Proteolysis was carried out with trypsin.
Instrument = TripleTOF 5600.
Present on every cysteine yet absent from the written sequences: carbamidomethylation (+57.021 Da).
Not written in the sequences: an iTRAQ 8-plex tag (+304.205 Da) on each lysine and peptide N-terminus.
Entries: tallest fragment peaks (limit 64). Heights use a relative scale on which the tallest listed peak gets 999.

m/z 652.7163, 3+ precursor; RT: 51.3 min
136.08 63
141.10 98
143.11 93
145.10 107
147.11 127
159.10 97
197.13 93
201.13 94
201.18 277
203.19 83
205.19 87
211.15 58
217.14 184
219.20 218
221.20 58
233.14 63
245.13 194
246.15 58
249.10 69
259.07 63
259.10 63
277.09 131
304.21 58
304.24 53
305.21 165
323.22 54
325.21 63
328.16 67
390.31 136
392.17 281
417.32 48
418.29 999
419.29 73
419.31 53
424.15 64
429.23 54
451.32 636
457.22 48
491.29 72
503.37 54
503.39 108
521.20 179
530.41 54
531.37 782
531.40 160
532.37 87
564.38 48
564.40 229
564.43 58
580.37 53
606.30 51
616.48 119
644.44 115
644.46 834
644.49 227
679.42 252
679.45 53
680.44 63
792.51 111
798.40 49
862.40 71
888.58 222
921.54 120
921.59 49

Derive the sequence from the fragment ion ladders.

Precursor: m/z 652.7163; charge: 3+; neutral mass: 1955.127 Da.

y-ion ladder, read starting at the C-terminus, from H2O plus a proton (19.018):
y1 451.32: +432.30 = K(+304.21)
y2 564.40: +113.08 = L/I
y3 679.42: +115.02 = D
y4 792.51: +113.09 = L/I
Remaining mass between the last y ion and MH+: 1163.62 = a gap, not read here

We read the b series from the N-terminus, starting from a proton (1.007):
b1 418.29: +417.28 = L/I with the terminal +304.21
b2 531.37: +113.08 = L/I
b3 644.46: +113.09 = L/I
b5 888.58: +244.12 = a gap, perhaps F + P, or L/I + M

The complement of y 792.51 lies 276.05 from b 888.58: a gap, not read here

Combined: LLL[244.12 Da][276.05 Da]LDLK. These steps give only the mass of each gap. Each L may be isoleucine.

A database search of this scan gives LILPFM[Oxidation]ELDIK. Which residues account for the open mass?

PF weighs 244.121, for the gap of 244.12.
M[Oxidation]E weighs 276.078, for the gap of 276.05.
The whole peptide comes to 1955.163 Da, against 1955.127 measured.

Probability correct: 0.99
Fragment annotation:
m/z 418.29: b(1)
m/z 424.15: internal FM[Oxidation]E
m/z 451.32: y(1)
m/z 521.20: internal PFM[Oxidation]E
m/z 531.37: b(2)
m/z 564.40: y(2)
m/z 644.46: b(3)
m/z 679.42: y(3)
m/z 792.51: y(4)
m/z 888.58: b(5)